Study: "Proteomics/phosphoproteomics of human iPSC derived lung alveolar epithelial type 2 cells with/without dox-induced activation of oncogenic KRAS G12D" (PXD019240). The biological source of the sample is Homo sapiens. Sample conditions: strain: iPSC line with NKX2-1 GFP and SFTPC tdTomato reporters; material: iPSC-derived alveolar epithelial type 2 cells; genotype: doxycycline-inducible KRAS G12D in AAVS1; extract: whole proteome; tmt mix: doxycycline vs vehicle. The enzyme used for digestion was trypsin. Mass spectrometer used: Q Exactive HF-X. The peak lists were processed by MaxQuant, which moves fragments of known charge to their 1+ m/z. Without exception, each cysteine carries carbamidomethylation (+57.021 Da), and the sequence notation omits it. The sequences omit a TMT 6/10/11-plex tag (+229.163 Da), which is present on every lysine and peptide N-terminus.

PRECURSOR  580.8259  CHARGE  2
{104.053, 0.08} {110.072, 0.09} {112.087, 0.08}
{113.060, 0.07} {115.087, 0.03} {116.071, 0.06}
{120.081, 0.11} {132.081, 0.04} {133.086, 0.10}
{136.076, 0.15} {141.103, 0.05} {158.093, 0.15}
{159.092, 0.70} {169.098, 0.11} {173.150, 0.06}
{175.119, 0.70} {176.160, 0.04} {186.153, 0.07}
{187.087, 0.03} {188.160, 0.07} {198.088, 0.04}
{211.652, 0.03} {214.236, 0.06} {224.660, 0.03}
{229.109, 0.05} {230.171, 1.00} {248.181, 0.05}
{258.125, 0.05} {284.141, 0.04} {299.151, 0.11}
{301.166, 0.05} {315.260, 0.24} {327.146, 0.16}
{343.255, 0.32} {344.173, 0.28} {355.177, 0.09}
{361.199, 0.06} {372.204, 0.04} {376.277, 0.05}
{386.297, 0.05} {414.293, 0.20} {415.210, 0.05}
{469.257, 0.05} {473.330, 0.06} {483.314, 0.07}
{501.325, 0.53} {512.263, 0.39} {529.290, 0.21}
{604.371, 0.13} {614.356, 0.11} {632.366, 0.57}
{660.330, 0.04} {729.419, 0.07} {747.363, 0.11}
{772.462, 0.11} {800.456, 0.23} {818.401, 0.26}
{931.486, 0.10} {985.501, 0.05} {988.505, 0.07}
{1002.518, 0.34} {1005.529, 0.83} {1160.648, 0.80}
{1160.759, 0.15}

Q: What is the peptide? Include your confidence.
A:
1. LASMPAWR (0.99)

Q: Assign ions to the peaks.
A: 230.171 = intact tag, 1160.648 = precursor, 159.092 = imm W, 175.119 = y1, 632.366 = b4, 501.325 = b3, 512.263 = y4-NH3, 343.255 = b1, 344.173 = y2-NH3, 818.401 = y7, 315.260 = a1, 800.456 = b6, 529.290 = y4, 414.293 = b2, 158.093 = y1-NH3, 604.371 = a4, 772.462 = a6, 747.363 = y6, 614.356 = b4-H2O, 169.098 = internal PA, 355.177 = internal PAW, 112.087 = imm R-NH3, 104.053 = imm M, 483.314 = b3-H2O, 729.419 = b5, 361.199 = y2, 473.330 = a3, 258.125 = internal AW, 415.210 = y3-NH3, 386.297 = a2, 141.103 = internal PA-CO, 660.330 = y5

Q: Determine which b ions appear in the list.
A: b1, b2, b3, b4, b5 and b6.